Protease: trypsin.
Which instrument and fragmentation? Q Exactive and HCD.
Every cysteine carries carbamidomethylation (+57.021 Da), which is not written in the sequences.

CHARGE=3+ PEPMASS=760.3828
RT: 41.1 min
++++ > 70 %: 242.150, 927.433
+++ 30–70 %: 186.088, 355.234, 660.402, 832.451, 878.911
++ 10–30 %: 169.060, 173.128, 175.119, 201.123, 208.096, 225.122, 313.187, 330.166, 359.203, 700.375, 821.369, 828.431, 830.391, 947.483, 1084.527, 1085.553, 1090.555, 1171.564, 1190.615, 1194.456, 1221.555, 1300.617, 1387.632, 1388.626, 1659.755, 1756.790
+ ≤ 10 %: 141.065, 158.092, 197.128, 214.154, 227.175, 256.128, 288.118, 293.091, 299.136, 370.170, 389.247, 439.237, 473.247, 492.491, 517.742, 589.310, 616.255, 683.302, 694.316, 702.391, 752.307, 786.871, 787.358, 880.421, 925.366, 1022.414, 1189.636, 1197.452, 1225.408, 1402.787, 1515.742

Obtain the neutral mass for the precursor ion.
Result 2278.127 Da; calc: (m/z − 1.00728) × 3.

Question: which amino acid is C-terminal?
The residue is arginine (R).

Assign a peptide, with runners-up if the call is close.
- LQLAPPSGGASESHDGDSALTIR - 0.99

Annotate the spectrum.
b2: 242.150
y19(2+): 927.433
y8: 832.451
y6: 660.402
y18(2+): 878.911
int GGA: 186.088
b3: 355.234
b12-H2O: 1090.555
b2-NH3: 225.122
y11: 1171.564
y9: 947.483
y17(2+): 830.391
y1: 175.119
y18: 1756.790
y10: 1084.527
y17: 1659.755
y13 13C: 1388.626
y13: 1387.632
y12: 1300.617
y17-H2O(2+): 821.369
int QLA: 313.187
y16(2+): 786.871
y1-NH3: 158.092
y3: 389.247
int PSGG: 299.136
y13(2+): 694.316
a2: 214.154
int ASE: 288.118
int PSGGA: 370.170
Probably co-isolated: SIEVYVQQVNPSR, 2+, precursor 759.90. Ions: b2 201.123, b3 330.166, y3 359.203, y4 473.247, y6 700.375, y7 828.431, y10 1189.636